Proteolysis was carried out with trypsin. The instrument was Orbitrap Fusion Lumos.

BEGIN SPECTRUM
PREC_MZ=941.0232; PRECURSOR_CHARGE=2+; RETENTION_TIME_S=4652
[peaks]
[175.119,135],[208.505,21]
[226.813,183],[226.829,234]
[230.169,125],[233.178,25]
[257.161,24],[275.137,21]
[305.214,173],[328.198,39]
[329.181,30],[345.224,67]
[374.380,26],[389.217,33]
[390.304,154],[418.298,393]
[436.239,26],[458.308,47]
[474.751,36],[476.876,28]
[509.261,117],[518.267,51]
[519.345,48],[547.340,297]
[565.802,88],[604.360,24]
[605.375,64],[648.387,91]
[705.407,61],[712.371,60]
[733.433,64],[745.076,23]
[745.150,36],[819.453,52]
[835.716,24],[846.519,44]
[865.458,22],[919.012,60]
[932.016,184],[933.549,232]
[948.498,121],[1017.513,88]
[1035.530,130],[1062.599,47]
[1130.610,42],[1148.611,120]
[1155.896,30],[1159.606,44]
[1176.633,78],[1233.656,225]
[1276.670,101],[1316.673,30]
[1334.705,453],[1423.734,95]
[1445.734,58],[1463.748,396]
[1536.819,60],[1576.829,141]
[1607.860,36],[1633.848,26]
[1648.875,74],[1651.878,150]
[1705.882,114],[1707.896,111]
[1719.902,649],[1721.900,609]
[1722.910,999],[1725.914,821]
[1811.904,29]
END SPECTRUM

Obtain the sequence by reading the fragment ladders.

In neutral form, the 2+ precursor at m/z 941.0232 has a mass of 1880.032 Da.

y series read C-terminus first; origin at water plus a proton (19.018):
y1 175.119: +156.101 = R
y3 345.224: +170.105 = perhaps A + V, or G + L/I (order unknown)
y4 458.308: +113.084 = L/I
y5 605.375: +147.067 = F
y6 733.433: +128.058 = Q
y7 846.519: +113.086 = L/I
y8 933.549: +87.030 = S
y9 1062.599: +129.050 = E
y10 1176.633: +114.034 = N
y11 1233.656: +57.023 = G
y12 1334.705: +101.049 = T
y13 1463.748: +129.043 = E
Last y ion to MH+: 417.29 = L/I with the terminal +304.21

b ions: N-terminus first, starting mass one proton (1.007):
b1 418.298: +417.291 = L/I with the terminal +304.21
b2 547.340: +129.042 = E
b3 648.387: +101.047 = T
b4 705.407: +57.020 = G
b5 819.453: +114.046 = N
b6 948.498: +129.045 = E
b7 1035.530: +87.032 = S
b8 1148.611: +113.081 = L/I
b9 1276.670: +128.059 = Q
b10 1423.734: +147.064 = F
b11 1536.819: +113.085 = L/I
b12 1607.860: +71.041 = A
Remainder from the last b ion to MH+ minus water: 255.17 = perhaps R + V (order unknown)

Between the cleavages of b 1607.860 and y 175.119, by the precursor mass: 99.07 = V

The peptide assignment is [TMTpro]-LETGNESLQFIAVR, for which the calculated mass is 1880.033 Da. The masses do not tell L from I, so that choice is not read from the ladders.

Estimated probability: 99%
Peak assignments: 175.119: y_1, 257.161: y_2-NH3, 305.214: cleaved tag, 328.198: y_3-NH3, 329.181: SLQ internal, 345.224: y_3, 389.217: LQF internal, 390.304: a_1, 418.298: b_1, 458.308: y_4, 519.345: a_2, 547.340: b_2, 605.375: y_5, 648.387: b_3, 705.407: b_4, 733.433: y_6, 819.453: b_5, 846.519: y_7, 932.016: precursor-H2O++, 933.549: y_8, 948.498: b_6, 1017.513: b_7-H2O, 1035.530: b_7, 1062.599: y_9, 1148.611: b_8, 1159.606: y_10-NH3, 1176.633: y_10, 1233.656: y_11, 1276.670: b_9, 1334.705: y_12, 1423.734: b_10, 1445.734: y_13-H2O, 1463.748: y_13, 1536.819: b_11, 1607.860: b_12